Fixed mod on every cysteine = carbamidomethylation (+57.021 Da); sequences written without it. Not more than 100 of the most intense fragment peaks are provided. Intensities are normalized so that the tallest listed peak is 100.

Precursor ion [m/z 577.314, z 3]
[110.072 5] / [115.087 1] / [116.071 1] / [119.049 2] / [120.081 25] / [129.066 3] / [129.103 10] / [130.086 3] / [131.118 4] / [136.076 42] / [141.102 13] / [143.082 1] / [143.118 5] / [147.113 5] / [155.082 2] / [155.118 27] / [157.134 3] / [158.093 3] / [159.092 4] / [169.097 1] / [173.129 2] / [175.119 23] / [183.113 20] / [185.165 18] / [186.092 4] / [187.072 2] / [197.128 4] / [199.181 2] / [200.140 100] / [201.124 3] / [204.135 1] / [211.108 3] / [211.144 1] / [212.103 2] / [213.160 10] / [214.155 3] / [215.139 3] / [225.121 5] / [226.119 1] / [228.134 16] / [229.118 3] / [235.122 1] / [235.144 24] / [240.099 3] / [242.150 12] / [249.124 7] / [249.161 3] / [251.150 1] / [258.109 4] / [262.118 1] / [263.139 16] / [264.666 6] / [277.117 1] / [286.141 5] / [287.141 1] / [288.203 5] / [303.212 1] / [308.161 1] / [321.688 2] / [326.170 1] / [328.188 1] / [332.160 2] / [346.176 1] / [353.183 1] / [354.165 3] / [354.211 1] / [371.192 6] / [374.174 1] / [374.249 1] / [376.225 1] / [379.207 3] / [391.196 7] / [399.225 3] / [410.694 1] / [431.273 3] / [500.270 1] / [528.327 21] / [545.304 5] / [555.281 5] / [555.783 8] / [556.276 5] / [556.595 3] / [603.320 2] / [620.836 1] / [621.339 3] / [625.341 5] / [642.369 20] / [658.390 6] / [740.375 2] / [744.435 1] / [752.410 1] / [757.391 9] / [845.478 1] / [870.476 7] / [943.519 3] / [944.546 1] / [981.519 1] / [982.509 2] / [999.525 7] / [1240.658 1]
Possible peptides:
#1 NIYVLQELDNPGAKR, confident
Molecular formula: C76H124N22O24 | Backbone bonds with an ion: 12 of 14 | Protein's organism: Homo sapiens | Precursor neutral mass: 1728.920 Da | Stretches of unproven order: N1-I2, L5-Q6
Explained peaks:
int GA 129.066
Imm-Y 136.076
int PG 155.082
y1-NH3 158.093
y1 175.119
int VL-CO 185.165
a2 200.140
int LD-CO 201.124
b2-NH3 211.108
int NP 212.103
int VL 213.160
int LQ-CO 214.155
int PGA 226.119
b2 228.134
int LD 229.118
int YV-CO 235.144
int QE-H2O 240.099
int LQ 242.150
int QE 258.109
int YV 263.139
y5++ 264.666
y2 303.212
y6++ 321.688
int LQE-H2O 353.183
int PGAK 354.211
int LQE 371.192
b3-NH3 374.174
y3 374.249
int IYV 376.225
y7++ 379.207
b3 391.196
y4 431.273
y9++ 500.270
y5 528.327
y10-H2O++ 555.281
y10-NH3++ 555.783
y11++ 620.836
y6-NH3 625.341
y6 642.369
y7-NH3 740.375
y7 757.391
y8 870.476
y9-H2O 981.519
y9-NH3 982.509
y9 999.525
y11 1240.658

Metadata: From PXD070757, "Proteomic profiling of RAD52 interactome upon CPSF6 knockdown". The material is from Homo sapiens. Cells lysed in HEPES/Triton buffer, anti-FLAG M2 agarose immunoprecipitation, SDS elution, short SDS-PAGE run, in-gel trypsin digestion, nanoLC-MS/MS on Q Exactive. Experimental condition: strain: HEK293T; material: cells; genotype: control shRNA; treatment: RAD52-FLAG bait; extract: anti-FLAG immunoprecipitation. The peptides come from proteins digested with trypsin. The peptide ions were fragmented by HCD; the mass spectrometer was Q Exactive.